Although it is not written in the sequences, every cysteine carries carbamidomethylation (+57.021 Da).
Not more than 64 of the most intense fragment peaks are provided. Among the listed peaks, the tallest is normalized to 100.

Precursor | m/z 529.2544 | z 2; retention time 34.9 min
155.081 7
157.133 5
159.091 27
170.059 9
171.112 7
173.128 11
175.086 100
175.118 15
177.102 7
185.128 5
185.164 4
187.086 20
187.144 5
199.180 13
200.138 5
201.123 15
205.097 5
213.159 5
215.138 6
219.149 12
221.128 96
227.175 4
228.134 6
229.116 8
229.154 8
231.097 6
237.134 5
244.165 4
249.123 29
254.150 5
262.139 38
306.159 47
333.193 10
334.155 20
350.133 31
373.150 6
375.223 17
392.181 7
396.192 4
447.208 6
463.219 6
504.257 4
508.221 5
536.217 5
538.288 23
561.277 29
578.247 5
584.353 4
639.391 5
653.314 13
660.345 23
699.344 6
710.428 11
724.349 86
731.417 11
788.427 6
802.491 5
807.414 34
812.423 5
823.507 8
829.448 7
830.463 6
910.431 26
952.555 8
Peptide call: FWADYIDK [very strong]
Modifications: none
Formula: C52H68N10O14
Calculated mass: 1056.4916 Da
Order not fixed by the main ion series: D7-K8
Annotation: 262.139 (y2) | 375.223 (y3) | 538.288 (y4) | 653.314 (y5) | 724.349 (y6) | 910.431 (y7) | 334.155 (b2) | 447.208 (y7-17(2+)) | 306.159 (a2) | 350.133 (int(ADY)) | 373.150 (int(WAD)) | 392.181 (int(DYI)) | 463.219 (int(ADYI)) | 536.217 (int(WADY)) | 159.091 (imm. W)

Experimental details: In terms of species, the sample is from Nicotiana benthamiana. The sample: material: leaf; treatment: biotin labelling; time: 2 h; extract: streptavidin enrichment of biotinylated proteins. The peptides come from proteins digested with trypsin. The measurements used Q Exactive as the mass spectrometer and HCD for fragmentation.